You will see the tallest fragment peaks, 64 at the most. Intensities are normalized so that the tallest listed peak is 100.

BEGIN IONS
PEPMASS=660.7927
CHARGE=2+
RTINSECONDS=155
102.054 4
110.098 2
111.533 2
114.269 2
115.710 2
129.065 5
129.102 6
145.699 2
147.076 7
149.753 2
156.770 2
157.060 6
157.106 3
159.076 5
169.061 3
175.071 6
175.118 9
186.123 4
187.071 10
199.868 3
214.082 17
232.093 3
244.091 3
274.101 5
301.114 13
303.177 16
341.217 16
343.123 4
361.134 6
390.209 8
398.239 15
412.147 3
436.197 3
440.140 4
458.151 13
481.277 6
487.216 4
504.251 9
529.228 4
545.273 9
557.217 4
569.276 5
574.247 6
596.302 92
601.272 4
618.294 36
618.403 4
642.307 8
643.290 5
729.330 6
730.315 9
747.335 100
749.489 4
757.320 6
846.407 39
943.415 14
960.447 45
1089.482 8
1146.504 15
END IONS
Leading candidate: SSGENVENNSQR (99%)
Modifications: none | Monoisotopic mass: 1319.5702 Da | Share of listed intensity explained: 66% | Cleavages seen: 10 of 11 | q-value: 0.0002 | Neutral mass: 1319.571 Da
Ion assignments:
102.054  Imm-E
147.076  a2
157.060  b2-18
159.076  int GE-28
169.061  int GE-18
175.071  b2
175.118  y1
187.071  int GE
214.082  b3-18
232.093  b3
244.091  int EN
274.101  int SGE
301.114  int GEN
303.177  y2
343.123  b4-18
361.134  b4
390.209  y3
458.151  b5-17
504.251  y4
557.217  b6-17
574.247  b6
601.272  y5-17
618.294  y5
729.330  y6-18
730.315  y6-17
747.335  y6
846.407  y7
943.415  y8-17
960.447  y8
1089.482  y9
1146.504  y10

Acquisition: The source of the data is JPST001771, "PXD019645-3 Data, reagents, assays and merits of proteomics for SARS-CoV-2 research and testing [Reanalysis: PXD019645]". The sample: material: cells. Peptides were produced with trypsin as the protease. Spectrometer: Orbitrap Fusion Lumos.